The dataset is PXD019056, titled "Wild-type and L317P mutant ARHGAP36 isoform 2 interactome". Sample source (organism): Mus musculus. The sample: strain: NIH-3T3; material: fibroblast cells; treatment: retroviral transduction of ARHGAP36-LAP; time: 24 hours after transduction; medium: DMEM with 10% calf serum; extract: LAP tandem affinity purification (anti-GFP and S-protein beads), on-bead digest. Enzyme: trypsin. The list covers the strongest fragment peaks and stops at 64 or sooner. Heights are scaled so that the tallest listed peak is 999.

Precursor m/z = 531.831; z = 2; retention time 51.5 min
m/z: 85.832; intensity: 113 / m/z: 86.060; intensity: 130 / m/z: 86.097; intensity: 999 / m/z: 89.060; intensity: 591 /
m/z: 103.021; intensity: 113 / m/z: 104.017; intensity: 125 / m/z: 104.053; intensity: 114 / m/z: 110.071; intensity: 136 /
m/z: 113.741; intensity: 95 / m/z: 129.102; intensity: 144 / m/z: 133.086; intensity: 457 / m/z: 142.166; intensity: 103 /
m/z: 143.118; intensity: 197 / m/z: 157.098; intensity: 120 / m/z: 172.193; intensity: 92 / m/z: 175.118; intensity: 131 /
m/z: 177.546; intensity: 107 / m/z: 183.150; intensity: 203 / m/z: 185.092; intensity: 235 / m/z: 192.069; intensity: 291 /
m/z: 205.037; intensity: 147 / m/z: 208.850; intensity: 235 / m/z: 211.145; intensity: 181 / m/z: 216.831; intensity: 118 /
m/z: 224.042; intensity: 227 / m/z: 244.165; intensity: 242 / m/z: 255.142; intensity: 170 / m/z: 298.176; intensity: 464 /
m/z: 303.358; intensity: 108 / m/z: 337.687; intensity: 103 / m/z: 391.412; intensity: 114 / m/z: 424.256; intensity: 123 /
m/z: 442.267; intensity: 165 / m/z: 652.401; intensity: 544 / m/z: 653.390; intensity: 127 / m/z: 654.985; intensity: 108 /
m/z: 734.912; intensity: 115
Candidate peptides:
  SPLLPLPTPK (firm)
Modified residues: none
Chemical formula: C51H87N11O13
Explained intensity: 39%
Bonds covered: 5 of 9
Order taken from the database: S1-P2, P5-L6, P7-T8, P9-K10
Peak assignments: 244.17 -> y2, 442.27 -> y4, 652.40 -> y6, 185.09 -> b2, 298.18 -> b3, 129.10 -> y1-H2O, 424.26 -> y4-H2O, 157.10 -> a2, 86.10 -> Imm-L/I